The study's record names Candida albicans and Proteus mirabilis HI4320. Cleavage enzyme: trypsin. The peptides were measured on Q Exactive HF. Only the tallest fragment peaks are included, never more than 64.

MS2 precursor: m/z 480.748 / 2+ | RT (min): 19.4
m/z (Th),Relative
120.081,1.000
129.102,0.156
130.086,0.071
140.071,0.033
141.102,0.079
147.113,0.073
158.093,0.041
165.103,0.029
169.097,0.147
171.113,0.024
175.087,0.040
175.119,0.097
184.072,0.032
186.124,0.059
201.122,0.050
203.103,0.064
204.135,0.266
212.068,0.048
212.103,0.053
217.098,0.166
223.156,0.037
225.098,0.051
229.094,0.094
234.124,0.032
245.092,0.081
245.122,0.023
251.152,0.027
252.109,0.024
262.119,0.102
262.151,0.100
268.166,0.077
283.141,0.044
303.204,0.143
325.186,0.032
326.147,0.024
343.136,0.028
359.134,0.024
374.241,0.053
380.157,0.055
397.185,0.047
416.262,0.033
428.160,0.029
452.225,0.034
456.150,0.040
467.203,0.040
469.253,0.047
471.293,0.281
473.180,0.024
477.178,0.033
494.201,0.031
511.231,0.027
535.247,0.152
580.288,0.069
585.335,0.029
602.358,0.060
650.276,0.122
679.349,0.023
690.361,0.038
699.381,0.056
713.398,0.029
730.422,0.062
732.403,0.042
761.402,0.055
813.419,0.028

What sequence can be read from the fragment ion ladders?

The neutral mass of the precursor (m/z 480.748, 2+) is 959.481 Da.

y ions in order from the C-terminus, measured from water plus a proton (19.018):
y1 147.113: +128.095 = K
y2 204.135: +57.022 = G
y3 303.204: +99.069 = V
y4 374.241: +71.037 = A
y5 471.293: +97.052 = P
y6 585.335: +114.042 = N
y7 699.381: +114.046 = N
y8 813.419: +114.038 = N
MH+ exceeds the last y ion by 147.07, corresponding to F

So the match is FNNNPAVGK, and its mass works out to 959.482 Da.

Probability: 0.99
Ion assignments: 120.081 [imm(F)], 129.102 [y(1)-H2O], 130.086 [y(1)-NH3], 141.102 [int PA-CO], 147.113 [y(1)], 169.097 [int PA], 171.113 [int AV], 186.124 [y(2)-H2O], 204.135 [y(2)], 212.103 [int NP], 229.094 [int NN], 234.124 [a(2)], 245.092 [b(2)-NH3], 262.119 [b(2)], 268.166 [int PAV], 283.141 [int NPA], 303.204 [y(3)], 325.186 [int PAVG], 326.147 [int NNP], 343.136 [int NNN], 359.134 [b(3)-NH3], 374.241 [y(4)], 397.185 [int NNPA], 471.293 [y(5)], 473.180 [b(4)-NH3], 585.335 [y(6)], 699.381 [y(7)], 813.419 [y(8)]
Probable co-eluting peptide: ISHNQVIDGSESR, charge 3, m/z 481.24; its peaks: 175.119 [y(1)], 201.122 [b(2)], 262.151 [y(2)], 452.225 [b(4)], 535.247 [y(5)], 580.288 [b(5)], 650.276 [y(6)], 679.349 [b(6)]